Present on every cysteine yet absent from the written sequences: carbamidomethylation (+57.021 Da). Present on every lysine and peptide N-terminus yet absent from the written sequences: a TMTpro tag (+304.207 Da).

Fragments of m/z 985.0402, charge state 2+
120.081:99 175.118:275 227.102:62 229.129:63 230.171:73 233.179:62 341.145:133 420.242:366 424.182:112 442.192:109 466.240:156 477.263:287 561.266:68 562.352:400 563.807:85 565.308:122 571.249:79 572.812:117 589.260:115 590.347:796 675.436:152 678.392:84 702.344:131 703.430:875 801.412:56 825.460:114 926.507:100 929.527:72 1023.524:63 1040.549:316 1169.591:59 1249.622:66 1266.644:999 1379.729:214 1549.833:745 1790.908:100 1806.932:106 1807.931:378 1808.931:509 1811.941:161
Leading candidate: DGLLPENTFIVGYAR (confidence 99%)
Molecular formula: C84[13C]7H142N20[15N]2O26 | Calculated mass: 1968.0641 Da | Error: +0.9 ppm | Matched intensity: 79% | Bond coverage: 12 of 14 | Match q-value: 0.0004 | Protein: Glucose-6-phosphate 1-dehydrogenase (G6PD, P11413) | Order taken from the database: G12-A14
Annotated peaks:
120.08 → immonium F
175.12 → y1
227.10 → PE internal
229.13 → y2-NH3
341.15 → PEN internal
420.24 → b1
442.19 → PENT internal
466.24 → y4
477.26 → b2
562.35 → a3
565.31 → y5
589.26 → PENTF internal
590.35 → b3
675.44 → a4
678.39 → y6
702.34 → PENTFI internal
703.43 → b4
825.46 → y7
926.51 → y8
929.53 → b6
1023.52 → y9-NH3
1040.55 → y9
1169.59 → y10
1249.62 → y11-NH3
1266.64 → y11
1379.73 → y12
1549.83 → y14

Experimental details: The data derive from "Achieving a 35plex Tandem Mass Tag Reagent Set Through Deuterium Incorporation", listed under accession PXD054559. organism=Homo sapiens. Digestion of the proteins employed trypsin. Fragmentation was done with HCD.